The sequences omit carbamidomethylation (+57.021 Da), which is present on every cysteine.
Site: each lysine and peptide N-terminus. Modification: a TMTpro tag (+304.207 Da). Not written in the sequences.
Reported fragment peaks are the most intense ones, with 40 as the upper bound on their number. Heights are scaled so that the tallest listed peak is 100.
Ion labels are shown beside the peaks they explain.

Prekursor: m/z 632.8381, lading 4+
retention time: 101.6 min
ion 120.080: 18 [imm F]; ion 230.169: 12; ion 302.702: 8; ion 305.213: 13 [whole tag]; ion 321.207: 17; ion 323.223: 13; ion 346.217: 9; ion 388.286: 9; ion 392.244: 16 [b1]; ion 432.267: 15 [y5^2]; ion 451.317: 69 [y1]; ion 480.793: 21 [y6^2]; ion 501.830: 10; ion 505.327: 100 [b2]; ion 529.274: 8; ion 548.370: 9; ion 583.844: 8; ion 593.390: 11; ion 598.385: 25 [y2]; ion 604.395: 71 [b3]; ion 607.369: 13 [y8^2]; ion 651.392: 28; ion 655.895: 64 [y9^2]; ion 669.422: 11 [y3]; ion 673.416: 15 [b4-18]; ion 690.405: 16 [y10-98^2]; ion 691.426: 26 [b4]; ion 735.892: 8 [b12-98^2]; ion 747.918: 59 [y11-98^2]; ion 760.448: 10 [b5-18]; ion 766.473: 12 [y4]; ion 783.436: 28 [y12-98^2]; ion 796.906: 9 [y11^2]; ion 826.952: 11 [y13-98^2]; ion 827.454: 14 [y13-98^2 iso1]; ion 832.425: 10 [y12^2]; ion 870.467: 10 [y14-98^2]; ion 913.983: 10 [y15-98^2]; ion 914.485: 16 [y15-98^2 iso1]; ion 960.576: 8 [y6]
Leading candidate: SLVSSSADS[+79.9663]PPRPPPAFK
Match probability: 99%
Runners-up: none in contention
Calculated monoisotopic mass: 2527.3333 Da
Share of listed intensity explained: 83%
Bond coverage: 14 of 17
Residues whose order the peaks leave open: D8-S9, P11-R12

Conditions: The sample: fraction: 6. The protein sample was treated with trypsin for digestion. Precursor fragmentation: HCD.